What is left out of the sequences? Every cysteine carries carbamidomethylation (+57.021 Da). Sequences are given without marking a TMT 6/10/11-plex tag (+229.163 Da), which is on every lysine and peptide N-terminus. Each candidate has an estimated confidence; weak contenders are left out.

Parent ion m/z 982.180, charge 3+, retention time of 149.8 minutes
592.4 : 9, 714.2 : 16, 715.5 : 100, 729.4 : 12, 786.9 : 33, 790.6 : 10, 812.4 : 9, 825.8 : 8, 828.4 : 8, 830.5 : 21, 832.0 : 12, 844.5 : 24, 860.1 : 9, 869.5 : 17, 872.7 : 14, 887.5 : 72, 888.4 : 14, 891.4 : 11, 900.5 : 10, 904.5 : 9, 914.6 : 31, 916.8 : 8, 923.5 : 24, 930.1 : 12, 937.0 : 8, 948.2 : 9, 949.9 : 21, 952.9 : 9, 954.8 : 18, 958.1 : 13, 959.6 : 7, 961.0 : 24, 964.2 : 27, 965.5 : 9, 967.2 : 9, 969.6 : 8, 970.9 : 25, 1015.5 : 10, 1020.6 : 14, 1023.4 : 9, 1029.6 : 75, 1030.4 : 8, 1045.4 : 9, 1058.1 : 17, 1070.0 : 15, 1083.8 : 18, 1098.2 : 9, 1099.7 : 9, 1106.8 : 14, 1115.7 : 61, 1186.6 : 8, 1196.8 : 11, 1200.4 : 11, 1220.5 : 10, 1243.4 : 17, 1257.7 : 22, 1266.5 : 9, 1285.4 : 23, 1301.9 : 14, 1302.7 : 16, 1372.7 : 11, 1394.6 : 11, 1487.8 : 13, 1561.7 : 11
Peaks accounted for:
715.5	y4
830.5	y5 +D
887.5	y6 +G
1099.7	y8 +LV
1257.7	y10 +GT
1372.7	y11 +D
1487.8	y12 +D
869.5	b6
729.4	b11(2+)
786.9	b12(2+) +D
923.5	b15(2+) +DGT
1029.6	b17(2+) +LV
1058.1	b18(2+) +G
1115.7	b19(2+) +D
1285.4	b22(2+) +PLE
969.6	y7-NH3
914.6	b15-H2O(2+)
1020.6	b17-H2O(2+)
844.5	b13(2+) or y21(3+)
888.4	y6 M+1
Best candidate: ALASCHSLM[+15.9949]QLDDGTLVGDPLEK, probability 0.99
Mods: oxidation on M9 | Formula: C120[13C]8H212N30[15N]2O42S2 | Theoretical neutral mass: 2943.5087 Da | Intensity explained: 53% | Bonds covered: 9 of 22 | Protein match: Endoplasmic reticulum transmembrane helix translocase (ATP13A1, Q9HD20) | Location: 570-592 | Taxon: Homo sapiens | Order not shown by the fragments: A1-H6, S7-L11, G14-T15, L16-V17, P20-E22

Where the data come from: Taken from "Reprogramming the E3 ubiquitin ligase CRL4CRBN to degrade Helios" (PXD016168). The material is from Homo sapiens. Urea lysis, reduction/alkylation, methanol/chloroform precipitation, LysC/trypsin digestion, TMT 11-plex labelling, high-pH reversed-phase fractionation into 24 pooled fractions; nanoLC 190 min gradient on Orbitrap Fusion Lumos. The sample: run type: fraction series; strain: Jurkat; material: cells; health: T-cell acute lymphoblastic leukemia cell line; time: 4 hours; tmt channels: vehicle (DMSO) x3, ALV1 1 µM, ALV2 1 µM; fraction: 8. Proteins were cut into peptides with trypsin. Instrument = Orbitrap Fusion Lumos; fragmentation = CID. Fragment tolerance: 0.5 m/z.